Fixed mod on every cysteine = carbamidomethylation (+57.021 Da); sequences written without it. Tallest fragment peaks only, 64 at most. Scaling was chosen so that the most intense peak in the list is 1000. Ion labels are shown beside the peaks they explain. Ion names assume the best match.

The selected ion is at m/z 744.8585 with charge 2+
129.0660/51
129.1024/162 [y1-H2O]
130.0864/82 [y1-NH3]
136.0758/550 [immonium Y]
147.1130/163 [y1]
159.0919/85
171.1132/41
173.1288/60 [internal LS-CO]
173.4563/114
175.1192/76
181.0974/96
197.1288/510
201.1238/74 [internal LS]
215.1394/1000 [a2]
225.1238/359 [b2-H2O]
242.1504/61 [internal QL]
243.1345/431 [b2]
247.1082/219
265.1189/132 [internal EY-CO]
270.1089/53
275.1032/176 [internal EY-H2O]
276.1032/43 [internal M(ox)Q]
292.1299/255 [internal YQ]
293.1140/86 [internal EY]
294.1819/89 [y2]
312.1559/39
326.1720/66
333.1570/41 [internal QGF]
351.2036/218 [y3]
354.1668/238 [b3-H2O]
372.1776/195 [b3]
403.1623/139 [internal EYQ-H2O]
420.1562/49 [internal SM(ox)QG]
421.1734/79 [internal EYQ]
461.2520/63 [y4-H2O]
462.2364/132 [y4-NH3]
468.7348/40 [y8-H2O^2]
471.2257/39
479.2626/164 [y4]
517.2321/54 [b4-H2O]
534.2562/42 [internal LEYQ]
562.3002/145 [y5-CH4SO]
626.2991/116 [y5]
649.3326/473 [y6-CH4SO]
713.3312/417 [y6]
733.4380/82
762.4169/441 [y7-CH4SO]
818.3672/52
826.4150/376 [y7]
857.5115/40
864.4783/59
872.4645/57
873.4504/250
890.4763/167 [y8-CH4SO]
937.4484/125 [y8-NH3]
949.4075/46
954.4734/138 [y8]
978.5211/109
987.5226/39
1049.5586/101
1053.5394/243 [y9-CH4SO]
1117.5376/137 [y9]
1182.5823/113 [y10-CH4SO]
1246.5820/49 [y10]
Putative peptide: ELEYQLSM(ox)QGFK (prob. 0.99)
Error: +3.9 ppm | Protein match: Trigger factor (tig, Q8R5Z2) | Species: Fusobacterium nucleatum | Observed mass: 1487.702 Da | Order taken from the database: E1-L2
Further peaks fit a co-eluting peptide: KDGHANMGGILAFR (2+), giving 175.1192 [y1]; 733.4380 [y7]; 864.4783 [y8]; 978.5211 [y9]; 1049.5586 [y10]

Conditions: The sample under study is from Fusobacterium nucleatum subsp. nucleatum ATCC 23726. Digestion enzyme: trypsin. Setup: Orbitrap Fusion, HCD.